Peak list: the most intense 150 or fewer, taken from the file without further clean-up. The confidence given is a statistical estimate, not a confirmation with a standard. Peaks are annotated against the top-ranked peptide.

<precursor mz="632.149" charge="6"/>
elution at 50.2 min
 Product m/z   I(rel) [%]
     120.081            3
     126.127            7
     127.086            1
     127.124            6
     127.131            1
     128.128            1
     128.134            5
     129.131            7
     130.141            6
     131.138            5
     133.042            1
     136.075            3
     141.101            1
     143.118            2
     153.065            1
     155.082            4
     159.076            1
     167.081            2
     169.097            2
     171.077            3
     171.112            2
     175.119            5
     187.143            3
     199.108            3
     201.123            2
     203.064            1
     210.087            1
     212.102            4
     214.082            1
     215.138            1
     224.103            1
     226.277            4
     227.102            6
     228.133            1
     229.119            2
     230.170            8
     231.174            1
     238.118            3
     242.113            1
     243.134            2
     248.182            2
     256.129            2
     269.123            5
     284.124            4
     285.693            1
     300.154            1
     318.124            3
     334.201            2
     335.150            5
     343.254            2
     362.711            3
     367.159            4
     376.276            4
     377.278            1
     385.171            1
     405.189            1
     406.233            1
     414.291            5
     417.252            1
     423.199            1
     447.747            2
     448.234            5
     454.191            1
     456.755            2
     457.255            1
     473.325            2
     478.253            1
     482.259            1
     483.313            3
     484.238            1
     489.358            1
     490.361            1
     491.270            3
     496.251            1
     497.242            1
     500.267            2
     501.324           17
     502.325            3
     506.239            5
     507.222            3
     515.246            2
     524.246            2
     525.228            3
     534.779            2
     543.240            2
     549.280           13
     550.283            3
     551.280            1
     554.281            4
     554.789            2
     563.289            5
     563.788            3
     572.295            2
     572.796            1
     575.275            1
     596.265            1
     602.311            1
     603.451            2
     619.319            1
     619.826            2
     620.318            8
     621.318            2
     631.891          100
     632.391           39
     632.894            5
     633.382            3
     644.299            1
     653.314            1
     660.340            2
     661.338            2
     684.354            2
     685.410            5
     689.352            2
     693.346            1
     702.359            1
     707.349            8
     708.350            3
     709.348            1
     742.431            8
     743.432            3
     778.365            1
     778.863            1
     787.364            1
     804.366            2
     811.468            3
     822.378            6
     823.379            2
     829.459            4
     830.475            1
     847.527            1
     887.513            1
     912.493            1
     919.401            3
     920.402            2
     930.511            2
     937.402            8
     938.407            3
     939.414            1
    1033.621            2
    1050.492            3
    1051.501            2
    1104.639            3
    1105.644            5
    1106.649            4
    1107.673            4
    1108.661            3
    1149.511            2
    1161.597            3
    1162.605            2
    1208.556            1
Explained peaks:
reporter ion 126.127
int. PG-CO 127.086
reporter ion 127.124
reporter ion 127.131
reporter ion 128.128
reporter ion 128.134
reporter ion 129.131
reporter ion 130.141
reporter ion 131.138
C(cam) immonium 133.042
int. AP-CO 141.101
int. GL-CO 143.118
int. PG 155.082
int. AS 159.076
int. AP 169.097
int. GL 171.112
y1 175.119
int. TL-CO 187.143
int. PE-CO 199.108
int. EV-CO 201.123
int. PGG 212.102
int. TL 215.138
int. PSG-H2O 224.103
int. PE 227.102
int. EV 229.119
cleaved tag 230.170
cleaved tag 13C 231.174
int. ASP-H2O 238.118
int. PSG 242.113
int. LE 243.134
int. ASP 256.129
int. PGGG 269.123
int. PEG 284.124
int. GLE 300.154
y2-NH3 318.124
y2 335.150
b1 343.254
int. PEGT 385.171
b2 414.291
int. PGGGPG 423.199
y3 448.234
a3 473.325
b3-H2O 483.313
int. PGTLD 484.238
b3 501.324
b3 13C 502.325
int. PEGTSA 543.240
y4 549.280
y4 13C 550.283
y11-NH3²⁺ 596.265
y5-H2O 602.311
y5 620.318
y5 13C 621.318
y12-H2O²⁺ 644.299
y12²⁺ 653.314
b5 685.410
y6 707.349
y6 13C 708.350
y6 13C2 709.348
b6 742.431
b6 13C 743.432
y16-H2O²⁺ 778.365
y16-H2O²⁺ 13C 778.863
y16²⁺ 787.364
y7-H2O 804.366
y7 822.378
y7 13C 823.379
b7 829.459
b8-H2O 912.493
y8-H2O 919.401
y8-H2O 13C 920.402
b8 930.511
y8 937.402
y8 13C 938.407
y8 13C2 939.414
y9 1050.492
y9 13C 1051.501
b11 1161.597
b11 13C 1162.605
y11 1208.556
Candidate: [TMT6plex]-LASPSGSTSSGLEVVAPEGTSAPGGGPGTLDDSATIC[Carbamidomethyl]R [very likely, 90%]
PTMs: a TMT 6/10/11-plex tag on the N-terminus and carbamidomethylation on C37
Calculated monoisotopic mass: 3786.8421 Da
Matched intensity: 49%
Bond coverage: 20 of 37
Protein match: Transcription intermediary factor 1-beta (TRIM28, Q13263)
Position in protein: 592-629
Species: Homo sapiens
Observed mass: 3786.850 Da
Residues the ladder does not order: P4-S5, S9-G11, L12-A22, P23-G26, G28-T29

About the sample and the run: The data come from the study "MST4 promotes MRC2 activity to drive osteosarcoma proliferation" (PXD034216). The material is from Homo sapiens. Recorded for this sample: strain: SaOS-2; material: osteosarcoma cells; tmt mix: MST4 overexpression and empty vector control, three replicates each. For digestion, trypsin was used. Instrument: Orbitrap Fusion; fragmentation: HCD.